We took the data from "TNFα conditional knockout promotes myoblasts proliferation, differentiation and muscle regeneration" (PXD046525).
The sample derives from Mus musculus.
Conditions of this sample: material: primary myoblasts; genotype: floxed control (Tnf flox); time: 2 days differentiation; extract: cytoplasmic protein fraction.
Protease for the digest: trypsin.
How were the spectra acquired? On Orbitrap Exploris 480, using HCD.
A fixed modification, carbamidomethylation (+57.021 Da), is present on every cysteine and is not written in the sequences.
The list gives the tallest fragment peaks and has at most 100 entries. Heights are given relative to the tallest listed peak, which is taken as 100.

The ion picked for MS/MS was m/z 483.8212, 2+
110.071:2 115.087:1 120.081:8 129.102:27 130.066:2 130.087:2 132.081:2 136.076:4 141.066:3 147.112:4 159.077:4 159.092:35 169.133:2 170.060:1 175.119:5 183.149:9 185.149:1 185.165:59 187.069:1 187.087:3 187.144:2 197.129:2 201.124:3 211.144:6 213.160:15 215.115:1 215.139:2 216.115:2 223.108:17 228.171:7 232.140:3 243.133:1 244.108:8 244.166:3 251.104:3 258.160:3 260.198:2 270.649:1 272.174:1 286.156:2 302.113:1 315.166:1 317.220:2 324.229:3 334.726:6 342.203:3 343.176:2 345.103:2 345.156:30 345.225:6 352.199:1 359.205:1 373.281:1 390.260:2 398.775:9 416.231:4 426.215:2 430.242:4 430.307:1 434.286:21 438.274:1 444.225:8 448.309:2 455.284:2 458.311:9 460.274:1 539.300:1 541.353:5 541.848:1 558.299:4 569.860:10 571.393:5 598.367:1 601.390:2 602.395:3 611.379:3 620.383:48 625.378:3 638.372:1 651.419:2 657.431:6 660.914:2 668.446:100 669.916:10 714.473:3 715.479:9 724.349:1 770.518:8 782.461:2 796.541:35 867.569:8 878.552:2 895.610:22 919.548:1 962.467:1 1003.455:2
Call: VPLNLIGLK (confidence 0.90)
Modifications: none; Precursor error: +0.5 ppm; Explained intensity: 12%; From protein: Phosphoserine aminotransferase (Psat1, Q99K85); Measured neutral mass: 965.628 Da; Specificity: one end was not made by the enzyme
Peaks accounted for: y1 = 147.112 | y2 = 260.198 | y3 = 317.220 | y4 = 430.307 | y6 = 657.431 | y7 = 770.518 | y8 = 867.569 | y8^2 = 434.286 | b2 = 197.129 | y1-18 = 129.102 | y1-17 = 130.087 | a2 = 169.133